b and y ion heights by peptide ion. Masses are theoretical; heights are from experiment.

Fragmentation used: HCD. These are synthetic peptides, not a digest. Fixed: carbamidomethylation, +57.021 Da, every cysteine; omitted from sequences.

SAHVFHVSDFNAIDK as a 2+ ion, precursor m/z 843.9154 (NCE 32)
147.113 29 y1
262.140 40 y2
296.135 100 b3
375.224 17 y3
395.204 53 b4
446.261 8 y4
455.219 7 y8++
490.733 7 b9++
542.272 30 b5
560.304 8 y5
564.267 8 b10++
621.289 43 b11++
656.807 32 b12++
679.331 18 b6
707.372 14 y6
713.349 5 b13++
764.881 19 y13++
778.399 24 b7
822.399 5 y7
909.431 27 y8
980.458 12 b9
1008.500 20 y9
1127.527 8 b10
1145.559 33 y10
1241.570 9 b11
1292.627 52 y11
1312.607 16 b12
1391.695 16 y12
1425.691 11 b13

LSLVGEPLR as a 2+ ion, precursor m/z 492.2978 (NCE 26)
175.119 2 y1
201.123 17 b2
314.207 15 b3
335.698 3 y6++
385.256 10 y3
392.240 11 y7++
413.276 8 b4
435.756 2 y8++
514.298 6 y4
571.320 100 y5
670.388 46 y6
783.472 18 y7
870.504 12 y8

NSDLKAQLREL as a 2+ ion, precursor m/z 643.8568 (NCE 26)
132.102 2 y1
202.082 35 b2
317.109 54 b3
417.246 14 y3
429.264 13 y7++
430.193 29 b4
485.806 44 y8++
513.788 18 b9++
530.330 20 y4
543.319 32 y9++
558.288 5 b5
578.309 20 b10++
586.835 30 y10++
629.325 13 b6
658.388 31 y5
729.425 100 y6
757.384 8 b7
857.520 54 y7
870.468 4 b8
970.604 19 y8
1085.631 11 y9

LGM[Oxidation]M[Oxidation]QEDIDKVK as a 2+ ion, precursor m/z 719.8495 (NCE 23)
147.113 47 y1
246.181 42 y2
318.148 30 b3
374.276 64 y3
465.184 15 b4
489.303 39 y4
561.279 9 y9++
593.242 8 b5
602.387 43 y5
634.797 85 y10++
646.797 37 b11++
663.307 100 y11++
717.414 40 y6
722.285 9 b6
837.312 38 b7
846.457 34 y7
974.515 32 y8
1065.423 43 b9
1121.551 25 y9
1193.518 22 b10
1292.586 36 b11

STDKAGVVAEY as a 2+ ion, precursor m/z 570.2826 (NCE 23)
182.081 100 y1
189.087 16 b2
304.114 2 b3
311.124 32 y2
379.706 15 b8++
382.161 27 y3
415.224 42 b9++
432.209 6 b4
479.746 44 b10++
481.229 15 y4
503.246 8 b5
526.767 1 y10++
560.267 4 b6
580.298 1 y5
637.319 2 y6
659.336 50 b7
708.356 2 y7
758.404 87 b8
829.441 97 b9
836.451 3 y8
951.478 20 y9
958.484 93 b10

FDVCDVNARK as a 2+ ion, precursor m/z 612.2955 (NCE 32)
147.113 4 y1
263.103 68 b2
303.214 4 y2
362.171 12 b3
374.251 6 y3
431.714 36 y7++
481.248 51 y8++
488.294 25 y4
522.202 2 b4
538.761 24 y9++
587.362 32 y5
637.229 5 b5
702.389 57 y6
862.420 100 y7
961.488 32 y8
1076.515 15 y9

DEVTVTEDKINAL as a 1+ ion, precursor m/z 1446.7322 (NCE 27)
245.077 2 b2
344.145 4 b3
445.193 10 b4
544.261 9 b5
558.361 20 y5
645.309 10 b6
673.388 21 y6
774.352 5 b7
802.430 10 y7
889.379 9 b8
903.478 23 y8
1002.547 5 y9
1017.474 15 b9
1103.594 9 y10
1130.558 100 b10
1202.663 5 y11
1244.600 39 b11
1315.638 49 b12
1331.705 8 y12

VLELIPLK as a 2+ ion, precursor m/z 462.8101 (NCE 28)
147.113 6 y1
213.160 35 b2
260.197 2 y2
342.202 5 b3
357.250 79 y3
413.276 4 y7++
455.286 3 b4
470.334 13 y4
583.418 17 y5
712.460 100 y6
825.544 21 y7

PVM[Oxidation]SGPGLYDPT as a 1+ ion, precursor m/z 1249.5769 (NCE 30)
197.128 21 b2
217.118 28 y2
332.145 5 y3
344.164 88 b3
488.217 36 b5
585.270 17 b6
642.292 33 b7
755.376 71 b8
762.367 80 y7
819.388 31 y8
906.420 13 y9
918.439 44 b9
1033.466 100 b10
1053.456 5 y10

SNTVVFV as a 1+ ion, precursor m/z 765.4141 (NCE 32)
202.082 40 b2
265.155 19 y2
303.130 100 b3
364.223 3 y3
402.198 73 b4
501.267 16 b5
648.335 1 b6

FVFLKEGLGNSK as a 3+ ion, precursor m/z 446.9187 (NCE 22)
247.144 12 b2
405.209 2 y4
416.730 6 y8++
473.272 6 y9++
518.293 1 y5
546.806 100 y10++
575.315 2 y6
596.340 12 y11++
704.357 4 y7
832.452 4 y8

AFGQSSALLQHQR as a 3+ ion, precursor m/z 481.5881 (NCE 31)
175.119 16 y1
219.113 40 b2
220.622 2 y3++
276.134 7 b3
303.178 23 y2
341.193 7 y5++
397.735 11 y6++
404.193 1 b4
433.254 14 y7++
440.236 43 y3
476.770 25 y8++
491.225 2 b5
520.286 62 y9++
568.295 62 y4
584.315 17 y10++
612.826 100 y11++
681.379 65 y5
686.360 9 y12++
762.378 1 b8
794.463 37 y6
865.500 23 y7
952.532 23 y8
1039.564 44 y9

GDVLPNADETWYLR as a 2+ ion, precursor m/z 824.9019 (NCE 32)
173.056 3 b2
175.119 6 y1
272.124 61 b3
288.203 4 y2
385.208 3 b4
451.266 6 y3
632.801 32 y10++
637.346 6 y4
689.344 4 y11++
738.393 11 y5
867.436 16 y6
982.463 13 y7
1053.500 16 y8
1167.543 17 y9
1264.596 100 y10
1377.680 2 y11

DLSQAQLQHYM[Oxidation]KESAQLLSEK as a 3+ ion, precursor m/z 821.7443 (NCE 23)
229.118 60 b2
515.246 20 b5
721.863 20 y12++
790.393 40 y13++
794.875 20 b13++
854.422 20 y14++
910.964 40 y15++
974.993 80 y16++
1010.512 100 y17++
1074.541 20 y18++
1118.057 100 y19++